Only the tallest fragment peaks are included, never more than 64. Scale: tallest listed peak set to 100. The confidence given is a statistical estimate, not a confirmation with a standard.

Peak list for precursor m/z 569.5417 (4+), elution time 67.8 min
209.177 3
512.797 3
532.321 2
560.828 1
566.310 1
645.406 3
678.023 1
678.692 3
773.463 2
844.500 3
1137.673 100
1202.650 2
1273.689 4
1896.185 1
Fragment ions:
| m/z | ion |
|---|---|
| 532.32 | y(4) |
| 645.41 | y(5) +I |
| 773.46 | y(6) +Q |
| 844.50 | y(7) +A |
| 566.31 | y(10)++ +DTA |
| 1202.65 | y(11) +A |
| 1273.69 | y(12) +A |
| 678.02 | y(18)+++ |
Candidate: NEDLRSWTAADTAAQITQRK
ID confidence: 90%
Modified residues: none | Elemental formula: C95H155N31O34 | Precursor mass error: +1.1 ppm | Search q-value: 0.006 | Measured neutral mass: 2274.138 Da | Residues whose order the peaks leave open: N1-E2, D3-T8, D11-A13, T17-K20

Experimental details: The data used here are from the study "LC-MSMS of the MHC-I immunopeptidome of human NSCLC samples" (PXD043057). Source organism: Homo sapiens. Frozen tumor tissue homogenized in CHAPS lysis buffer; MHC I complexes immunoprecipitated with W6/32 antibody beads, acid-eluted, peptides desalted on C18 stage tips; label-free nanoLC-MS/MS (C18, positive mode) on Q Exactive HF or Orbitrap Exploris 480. Conditions of this sample: material: lung tumor tissue; clinical group: non-small cell lung carcinoma; extract: MHC class I immunoprecipitation (W6/32), eluted peptides. There was no protease digestion in this experiment.